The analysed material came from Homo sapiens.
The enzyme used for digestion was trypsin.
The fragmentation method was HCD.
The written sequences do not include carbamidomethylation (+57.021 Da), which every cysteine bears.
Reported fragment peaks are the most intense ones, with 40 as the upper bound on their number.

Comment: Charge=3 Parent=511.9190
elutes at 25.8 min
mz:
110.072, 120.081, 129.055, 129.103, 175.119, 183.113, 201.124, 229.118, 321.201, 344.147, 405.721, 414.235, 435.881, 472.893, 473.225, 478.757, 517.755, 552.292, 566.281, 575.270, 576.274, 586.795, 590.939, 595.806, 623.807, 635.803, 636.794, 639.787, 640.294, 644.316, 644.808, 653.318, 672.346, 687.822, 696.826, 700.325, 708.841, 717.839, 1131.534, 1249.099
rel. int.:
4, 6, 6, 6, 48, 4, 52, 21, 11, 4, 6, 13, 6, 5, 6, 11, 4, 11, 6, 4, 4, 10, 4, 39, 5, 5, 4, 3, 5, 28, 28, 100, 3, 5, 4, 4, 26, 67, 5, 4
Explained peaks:
y1 +R 175.12
y5(2+) 321.20
y7(2+) +GE 414.24
y8(2+) +E 478.76
y9(2+) +F 552.29
y10(2+) +S 595.81
y11(2+) +D 653.32
y11(3+) 435.88
y12(2+) +E 717.84
b2 +VE 229.12
b3 +D 344.15
y7-NH3(2+) 405.72
y10-H2O(2+) 586.80
y11-H2O(2+) 644.32
y11-NH3(2+) 644.81
y12-H2O(2+) 708.84
a2 201.12
Imm-F 120.08
Putative peptide: VEDSFEGERPGRR, very high
Mods: none; Molecular formula: C63H100N22O23; Intensity explained: 83%; Backbone bonds with an ion: 8 of 12; Measured neutral mass: 1532.735 Da